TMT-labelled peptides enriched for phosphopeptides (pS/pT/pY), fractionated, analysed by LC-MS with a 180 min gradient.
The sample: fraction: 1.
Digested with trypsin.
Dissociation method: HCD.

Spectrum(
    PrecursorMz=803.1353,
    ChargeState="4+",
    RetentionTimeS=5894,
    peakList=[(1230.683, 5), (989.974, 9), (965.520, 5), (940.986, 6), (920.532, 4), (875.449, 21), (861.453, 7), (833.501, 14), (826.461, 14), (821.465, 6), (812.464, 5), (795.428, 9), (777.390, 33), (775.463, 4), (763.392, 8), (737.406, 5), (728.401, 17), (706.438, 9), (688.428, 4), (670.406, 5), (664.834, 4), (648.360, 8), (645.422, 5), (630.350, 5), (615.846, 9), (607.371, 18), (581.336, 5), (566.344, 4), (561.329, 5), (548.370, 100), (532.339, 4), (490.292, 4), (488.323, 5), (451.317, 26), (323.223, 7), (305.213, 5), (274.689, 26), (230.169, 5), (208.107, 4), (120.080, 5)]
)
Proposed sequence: [TMTpro]-NAASFPLRS[Phospho]PQPVC[Carbamidomethyl]S[Phospho]PAGSDGTPK[TMTpro]
Conf.: firm
Modified residues: a TMTpro tag on the N-terminus, phosphorylation on S9, carbamidomethylation on C14, phosphorylation on S15 and a TMTpro tag on K24 | Matched intensity: 75% | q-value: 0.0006
Fragment ions: 120.08: imm(F), 274.69: y2^2, 305.21: tag ion, 451.32: y1, 490.29: b2, 548.37: y2, 561.33: b3, 581.34: b8^2, 615.85: b9-H3PO4^2, 630.35: b4-H2O, 648.36: b4, 664.83: b9^2, 688.43: y4-H2O, 706.44: y4, 728.40: b11-H3PO4^2, 777.39: b11^2, 795.43: b5, 821.47: y5, 826.46: b13-H3PO4^2, 875.45: b13^2, 965.52: y7, 989.97: b15-H3PO4^2, 1230.68: b9-H3PO4